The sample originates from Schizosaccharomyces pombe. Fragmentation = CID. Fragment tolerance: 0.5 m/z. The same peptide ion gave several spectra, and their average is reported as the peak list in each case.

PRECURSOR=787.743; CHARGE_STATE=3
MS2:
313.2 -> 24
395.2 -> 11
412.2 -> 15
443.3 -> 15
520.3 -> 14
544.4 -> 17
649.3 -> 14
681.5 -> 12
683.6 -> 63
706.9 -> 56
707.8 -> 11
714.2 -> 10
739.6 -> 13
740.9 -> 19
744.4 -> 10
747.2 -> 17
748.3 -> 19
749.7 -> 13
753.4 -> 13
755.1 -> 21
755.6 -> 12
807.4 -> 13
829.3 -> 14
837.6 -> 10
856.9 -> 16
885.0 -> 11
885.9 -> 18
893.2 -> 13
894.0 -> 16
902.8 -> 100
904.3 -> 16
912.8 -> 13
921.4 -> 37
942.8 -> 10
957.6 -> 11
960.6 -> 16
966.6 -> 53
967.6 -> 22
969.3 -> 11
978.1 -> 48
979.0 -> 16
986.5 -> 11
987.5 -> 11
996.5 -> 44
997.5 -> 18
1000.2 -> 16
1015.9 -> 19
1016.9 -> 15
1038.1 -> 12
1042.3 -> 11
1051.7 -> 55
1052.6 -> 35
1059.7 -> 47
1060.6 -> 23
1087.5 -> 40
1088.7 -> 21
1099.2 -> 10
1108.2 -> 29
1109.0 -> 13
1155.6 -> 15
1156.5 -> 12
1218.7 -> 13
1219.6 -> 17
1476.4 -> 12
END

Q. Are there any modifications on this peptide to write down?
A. The answer is no.

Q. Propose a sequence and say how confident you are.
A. NESVKPIIDFMSDHVELFIK - confident

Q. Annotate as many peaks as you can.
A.
- b4-H2O, 412.2
- y7 2+, 443.3
- y4, 520.3
- y9 2+, 544.4
- y5, 649.3
- b12 2+, 681.5
- y11 2+, 683.6
- y18 3+, 706.9
- y12 2+, 740.9
- y6, 748.3
- b14 2+, 807.4
- b15 2+, 856.9
- y15 2+, 902.8
- b16 2+, 921.4
- y16 2+, 966.6
- b17 2+, 978.1
- b9, 996.5
- b9 iso1, 997.5
- y17 2+, 1015.9
- b18 2+, 1051.7
- y18 2+, 1059.7
- y9, 1087.5
- y9 iso1, 1088.7
- b19-H2O 2+, 1099.2
- b19 2+, 1108.2
- y10, 1218.7

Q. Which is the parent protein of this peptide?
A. Hexokinase-2 (hxk2, P50521), residues 103 to 122.

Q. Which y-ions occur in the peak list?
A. y4, y5, y6, y7, y9, y10, y11, y12, y15, y16, y17 and y18.

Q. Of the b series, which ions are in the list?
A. b9, b12, b14, b15, b16, b17, b18 and b19.

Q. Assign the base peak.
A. m/z 902.8: y15 2+, the last 15 residues (PIIDFMSDHVELFIK), charge 2+.